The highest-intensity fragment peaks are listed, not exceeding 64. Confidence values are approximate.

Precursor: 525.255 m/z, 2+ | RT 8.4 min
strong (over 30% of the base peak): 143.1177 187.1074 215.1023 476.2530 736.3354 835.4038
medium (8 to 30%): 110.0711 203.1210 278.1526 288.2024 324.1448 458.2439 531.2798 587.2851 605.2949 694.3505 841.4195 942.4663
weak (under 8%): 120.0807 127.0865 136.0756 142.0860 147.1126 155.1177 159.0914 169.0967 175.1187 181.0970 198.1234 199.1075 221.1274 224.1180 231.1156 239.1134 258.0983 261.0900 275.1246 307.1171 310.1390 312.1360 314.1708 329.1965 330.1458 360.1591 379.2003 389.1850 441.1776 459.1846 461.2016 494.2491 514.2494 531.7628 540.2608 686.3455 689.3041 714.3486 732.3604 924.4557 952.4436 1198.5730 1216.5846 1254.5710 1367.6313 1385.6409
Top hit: DVVMEPTMK (99%)
Elemental formula: C44H76N10O15S2
Calculated monoisotopic mass: 1048.4933 Da
Bond coverage: 7 of 8
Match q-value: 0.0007
Precursor neutral mass: 1048.495 Da
Marked peaks:
147.1126: y1
278.1526: y2
379.2003: y3
476.2530: y4
605.2949: y5
736.3354: y6
835.4038: y7
215.1023: b2
314.1708: b3
458.2439: y4-H2O
587.2851: y5-H2O
360.1591: y6-NH3 2+
187.1074: a2
181.0970: int PT-H2O
199.1075: int PT
203.1210: int VM-CO
231.1156: int VM
261.0900: int ME
312.1360: int PTM-H2O
330.1458: int PTM

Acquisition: Cell line proteomes, likely fractionated for deep coverage and in part stable isotope labelled; LC-MS/MS on Orbitrap Fusion Lumos; reprocessed with MaxQuant. Enzyme: trypsin. The instrument was Orbitrap Fusion Lumos.